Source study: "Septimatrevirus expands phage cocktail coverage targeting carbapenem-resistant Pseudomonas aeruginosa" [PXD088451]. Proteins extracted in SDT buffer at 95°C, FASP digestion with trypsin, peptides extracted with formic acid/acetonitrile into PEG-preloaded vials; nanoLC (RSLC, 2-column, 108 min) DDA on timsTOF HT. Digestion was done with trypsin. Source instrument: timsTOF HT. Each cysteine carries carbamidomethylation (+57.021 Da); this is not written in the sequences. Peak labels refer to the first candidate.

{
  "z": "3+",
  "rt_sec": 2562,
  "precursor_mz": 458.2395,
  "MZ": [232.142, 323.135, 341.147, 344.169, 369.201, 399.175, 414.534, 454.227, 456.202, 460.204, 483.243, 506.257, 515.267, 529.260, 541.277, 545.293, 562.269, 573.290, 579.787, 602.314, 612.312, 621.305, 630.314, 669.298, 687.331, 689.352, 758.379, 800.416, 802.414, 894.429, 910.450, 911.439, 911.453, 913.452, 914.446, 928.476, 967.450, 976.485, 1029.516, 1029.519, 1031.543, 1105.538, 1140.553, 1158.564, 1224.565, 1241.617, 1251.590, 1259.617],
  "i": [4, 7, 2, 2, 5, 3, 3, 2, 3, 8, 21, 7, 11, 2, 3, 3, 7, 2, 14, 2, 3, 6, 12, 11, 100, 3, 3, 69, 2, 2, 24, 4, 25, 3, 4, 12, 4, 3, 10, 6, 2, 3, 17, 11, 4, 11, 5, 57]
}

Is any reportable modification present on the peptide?
None.

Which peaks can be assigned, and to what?
232.142 [y2 +GR], 369.201 [y3 +H], 483.243 [y4 +N], 630.314 [y5 +F], 687.331 [y6 +G], 344.169 [y6++], 800.416 [y7 +L], 928.476 [y8 +Q], 1029.519 [y9 +T], 515.267 [y9++], 1158.564 [y10 +E], 579.787 [y10++], 1259.617 [y11 +T], 573.290 [b5], 911.453 [y8-NH3], 506.257 [y9-H2O++], 1140.553 [y10-H2O], 1241.617 [y11-H2O], 621.305 [y11-H2O++], 545.293 [a5], 399.175 [int(FNH)], 456.202 [int(GFNH)], 460.204 [int(TETQ)]

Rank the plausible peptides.
ITETQLGFNHGR (near certain)

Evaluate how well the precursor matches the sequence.
Error +5.2 ppm vs. calculated m/z 458.2371.

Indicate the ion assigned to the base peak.
m/z 687.331: y6, the last 6 residues (GFNHGR), charge 1+.

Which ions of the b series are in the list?
b5.

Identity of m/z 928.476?
The peak at m/z 928.476 is y8: the last 8 residues (QLGFNHGR), charge 1+.